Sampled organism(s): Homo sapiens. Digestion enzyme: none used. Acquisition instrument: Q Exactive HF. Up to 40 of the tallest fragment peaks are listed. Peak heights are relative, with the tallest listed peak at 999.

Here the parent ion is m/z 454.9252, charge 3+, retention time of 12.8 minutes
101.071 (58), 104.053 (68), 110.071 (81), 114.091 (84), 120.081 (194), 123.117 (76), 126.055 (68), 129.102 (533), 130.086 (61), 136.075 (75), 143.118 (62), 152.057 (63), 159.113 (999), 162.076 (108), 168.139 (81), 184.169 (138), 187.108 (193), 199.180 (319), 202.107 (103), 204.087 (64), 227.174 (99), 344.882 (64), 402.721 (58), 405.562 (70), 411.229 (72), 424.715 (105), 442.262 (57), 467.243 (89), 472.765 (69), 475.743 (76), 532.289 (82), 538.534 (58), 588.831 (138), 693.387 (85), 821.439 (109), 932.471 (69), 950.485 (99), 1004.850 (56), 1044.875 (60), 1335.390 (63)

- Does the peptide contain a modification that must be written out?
  Modifications to report: none.

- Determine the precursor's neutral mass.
  1361.754 Da, obtained as 3 × (m/z − 1.00728).

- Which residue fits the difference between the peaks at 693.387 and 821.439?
  A difference of 128.052 is observed; it matches glutamine (Q), residue mass 128.059.

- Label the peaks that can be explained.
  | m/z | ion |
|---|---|
| 693.39 | y5 |
| 821.44 | y6 +Q |
| 411.23 | y6++ |
| 950.49 | y7 +E |
| 475.74 | y7++ |
| 532.29 | y8++ +L |
| 588.83 | y9++ +L |
| 187.11 | b2 +SV |
| 129.10 | y1-H2O |
| 130.09 | y1-NH3 |
| 402.72 | y6-NH3++ |
| 467.24 | y7-NH3++ |
| 159.11 | a2 |
| 199.18 | internal-LL-CO |
| 227.17 | internal-LL |
| 101.07 | Q immonium |
| 104.05 | M immonium |

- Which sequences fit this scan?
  {"SVLLEQMMRKK": "very high"}

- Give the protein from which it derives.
  Regulator of nonsense transcripts 2 (UPF2, Q9HAU5), residues 725 to 735.

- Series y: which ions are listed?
  y5, y6, y7, y8 and y9.